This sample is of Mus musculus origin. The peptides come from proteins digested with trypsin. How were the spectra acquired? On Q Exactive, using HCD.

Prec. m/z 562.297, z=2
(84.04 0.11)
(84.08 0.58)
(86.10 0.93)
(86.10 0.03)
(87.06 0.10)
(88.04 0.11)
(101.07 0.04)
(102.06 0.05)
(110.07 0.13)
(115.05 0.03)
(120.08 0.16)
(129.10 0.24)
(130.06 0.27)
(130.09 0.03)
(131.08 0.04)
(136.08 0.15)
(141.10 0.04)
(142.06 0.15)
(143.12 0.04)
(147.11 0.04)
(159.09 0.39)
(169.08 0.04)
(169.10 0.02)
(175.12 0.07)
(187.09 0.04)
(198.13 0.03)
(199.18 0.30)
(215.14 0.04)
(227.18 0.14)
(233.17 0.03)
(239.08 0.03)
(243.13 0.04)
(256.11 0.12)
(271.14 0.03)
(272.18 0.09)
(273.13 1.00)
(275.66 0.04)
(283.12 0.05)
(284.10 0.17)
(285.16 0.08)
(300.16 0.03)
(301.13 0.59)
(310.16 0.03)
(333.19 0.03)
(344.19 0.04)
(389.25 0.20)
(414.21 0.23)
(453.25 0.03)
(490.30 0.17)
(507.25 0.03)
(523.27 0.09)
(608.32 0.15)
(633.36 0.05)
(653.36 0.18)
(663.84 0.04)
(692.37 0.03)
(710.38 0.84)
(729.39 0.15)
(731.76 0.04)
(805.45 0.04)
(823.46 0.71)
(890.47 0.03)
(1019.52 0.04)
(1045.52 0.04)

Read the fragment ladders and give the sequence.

Precursor m/z = 562.297, charge = 2+, neutral mass = 1122.579 Da.

y-ion series, C-terminus onward, starting at 19.018 (water plus a proton):
y1 147.11: +128.09 = K
y? 389.25: +242.14 = possibly E + L/I, or K + N (order not shown)
y? 490.30: +101.05 = T
y? 653.36: +163.06 = Y
y? 710.38: +57.02 = G
y? 823.46: +113.08 = L/I
Step from the final y ion to the whole peptide (MH+): 300.13 = possibly H + Y, or N + W (order not shown)

b series (read from the N-terminus; start 1.007, a proton):
b2 301.13: +300.12 = possibly H + Y, or N + W (order not shown)
b3 414.21: +113.08 = L/I

So far the sequence reads [300.12 Da]LGYT[242.14 Da]K, with masses in place of the unread parts. Leu and Ile weigh the same, so both are written L.

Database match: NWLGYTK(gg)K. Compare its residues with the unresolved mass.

The gap of 300.12 is NW, calculated 300.122.
The gap of 242.14 is K(gg), calculated 242.138.
Calculated mass 1122.582 Da; observed 1122.579 Da.

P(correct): 0.99
Peak identities: y1 (147.11) | y2 (389.25) | y3 (490.30) | y4 (653.36) | y5 (710.38) | y6 (823.46) | b2 (301.13) | b3 (414.21) | y1-H2O (129.10) | y1-NH3 (130.09) | y5-H2O (692.37) | y6-H2O (805.45) | b2-H2O (283.12) | b2-NH3 (284.10) | a1 (87.06) | a2 (273.13) | internal-TK(gg) (344.19) | imm K-NH3 (84.08) | imm L/I (86.10) | imm Y (136.08) | imm W (159.09)